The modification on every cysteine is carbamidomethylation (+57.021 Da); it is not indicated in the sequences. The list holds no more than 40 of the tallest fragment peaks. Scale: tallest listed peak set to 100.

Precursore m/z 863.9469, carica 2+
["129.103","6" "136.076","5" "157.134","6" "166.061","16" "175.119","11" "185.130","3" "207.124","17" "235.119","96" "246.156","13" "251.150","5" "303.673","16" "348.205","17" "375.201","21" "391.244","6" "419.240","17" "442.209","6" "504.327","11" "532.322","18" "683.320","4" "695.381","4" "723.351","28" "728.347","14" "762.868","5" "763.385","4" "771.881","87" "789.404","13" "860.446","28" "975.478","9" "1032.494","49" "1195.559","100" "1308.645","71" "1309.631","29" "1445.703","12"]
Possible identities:
1) ALPHLYGDASVLDEAR [0.99]
Modifications: none
Monoisotopic mass: 1725.8686 Da
Mass error: +6.2 ppm
Explained intensity: 87%
Bonds covered: 11 of 15
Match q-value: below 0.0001
Measured neutral mass: 1725.879 Da
Peak assignments:
m/z 136.076: immonium Y
m/z 157.134: a2
m/z 175.119: y1
m/z 185.130: b2
m/z 207.124: int(PH-CO)
m/z 235.119: int(PH)
m/z 246.156: y2
m/z 251.150: int(HL)
m/z 348.205: int(LPH)
m/z 375.201: y3
m/z 391.244: a4
m/z 419.240: b4
m/z 504.327: a5
m/z 532.322: b5
m/z 695.381: b6
m/z 723.351: y13^2+
m/z 762.868: y14-H2O^2+
m/z 771.881: y14^2+
m/z 789.404: y7
m/z 860.446: y8
m/z 975.478: y9
m/z 1032.494: y10
m/z 1195.559: y11
m/z 1308.645: y12
m/z 1445.703: y13

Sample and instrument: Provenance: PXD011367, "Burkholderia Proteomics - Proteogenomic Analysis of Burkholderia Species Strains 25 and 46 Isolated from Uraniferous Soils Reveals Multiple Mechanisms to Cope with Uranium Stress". Sample species: Burkholderia sp. H5.7(2011). The proteins had been digested by trypsin. Instrument used: Q Exactive.